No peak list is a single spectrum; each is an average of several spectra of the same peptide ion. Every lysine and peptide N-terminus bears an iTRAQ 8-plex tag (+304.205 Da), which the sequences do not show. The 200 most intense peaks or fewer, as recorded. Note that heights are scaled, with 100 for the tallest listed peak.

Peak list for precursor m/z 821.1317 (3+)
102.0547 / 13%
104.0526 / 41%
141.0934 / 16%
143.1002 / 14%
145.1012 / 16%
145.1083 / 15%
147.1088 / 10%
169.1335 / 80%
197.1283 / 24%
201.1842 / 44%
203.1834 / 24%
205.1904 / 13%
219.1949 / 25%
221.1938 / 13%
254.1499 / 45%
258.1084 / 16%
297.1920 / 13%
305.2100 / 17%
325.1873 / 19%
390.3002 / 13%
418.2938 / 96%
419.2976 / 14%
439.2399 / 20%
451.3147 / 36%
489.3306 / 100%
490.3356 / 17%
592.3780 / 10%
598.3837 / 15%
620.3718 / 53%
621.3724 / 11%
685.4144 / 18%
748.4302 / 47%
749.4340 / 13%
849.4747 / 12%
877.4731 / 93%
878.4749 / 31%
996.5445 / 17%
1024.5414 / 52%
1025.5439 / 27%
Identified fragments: 102.0547 is imm E | 104.0526 is imm M | 169.1335 is internal-PV-CO | 197.1283 is internal-PV | 254.1499 is internal-PVG | 258.1084 is internal-QE | 305.2100 is whole tag | 325.1873 is internal-PVGA | 390.3002 is a(1)+ | 418.2938 is b(1)+ | 419.2976 is b(1)+ M+1 | 451.3147 is y(1)+ | 489.3306 is b(2)+ | 490.3356 is b(2)+ M+1 | 592.3780 is a(3)+ | 598.3837 is y(2)+ | 620.3718 is b(3)+ | 621.3724 is b(3)+ M+1 | 685.4144 is y(3)+ | 748.4302 is b(4)+ | 749.4340 is b(4)+ M+1 | 849.4747 is a(5)+ | 877.4731 is b(5)+ | 878.4749 is b(5)+ M+1 | 996.5445 is a(6)+ | 1024.5414 is b(6)+ | 1025.5439 is b(6)+ M+1
Proposed peptides: {"LAMQEFMILPVGAASFK": "99%"}
Modifications: only the fixed ones
Formula: C100[13C]14H185N25[15N]2O28S2
Calculated monoisotopic mass: 2460.3734 Da
Taxon: Arabidopsis thaliana
Order not shown by the fragments: M7-A14

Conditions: This one is from Arabidopsis thaliana. Acquired with HCD fragmentation.